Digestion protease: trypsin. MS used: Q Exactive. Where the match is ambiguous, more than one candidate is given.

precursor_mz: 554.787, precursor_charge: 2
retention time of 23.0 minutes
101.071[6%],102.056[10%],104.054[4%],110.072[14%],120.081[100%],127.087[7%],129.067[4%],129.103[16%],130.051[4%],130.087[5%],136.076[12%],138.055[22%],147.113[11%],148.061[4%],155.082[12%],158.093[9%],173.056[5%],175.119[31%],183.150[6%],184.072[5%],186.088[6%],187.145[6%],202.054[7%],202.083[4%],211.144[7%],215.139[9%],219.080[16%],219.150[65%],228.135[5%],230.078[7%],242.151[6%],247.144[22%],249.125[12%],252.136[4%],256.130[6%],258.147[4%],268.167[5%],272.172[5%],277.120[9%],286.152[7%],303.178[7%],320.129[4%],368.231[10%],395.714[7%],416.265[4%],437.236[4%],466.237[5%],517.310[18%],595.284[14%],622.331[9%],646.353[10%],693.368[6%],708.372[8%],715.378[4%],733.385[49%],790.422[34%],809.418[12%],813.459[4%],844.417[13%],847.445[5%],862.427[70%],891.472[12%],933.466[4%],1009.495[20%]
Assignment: VFESETLQR (confidence 0.99)
Mods: none
Formula: C48H77N13O17
Calculated monoisotopic mass: 1107.5560 Da
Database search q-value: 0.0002
Residues whose order the peaks leave open: none
Assigned peaks: 101.071 is imm. Q, 102.056 is imm. E, 120.081 is imm. F, 158.093 is y1-NH3, 175.119 is y1, 187.145 is int TL-CO, 215.139 is int TL, 219.150 is a2, 242.151 is int LQ, 247.144 is b2, 249.125 is int FE-CO, 277.120 is int FE, 286.152 is y2-NH3, 303.178 is y2, 416.265 is y3, 517.310 is y4, 646.353 is y5, 715.378 is y6-H2O, 733.385 is y6, 844.417 is y7-H2O, 862.427 is y7, 1009.495 is y8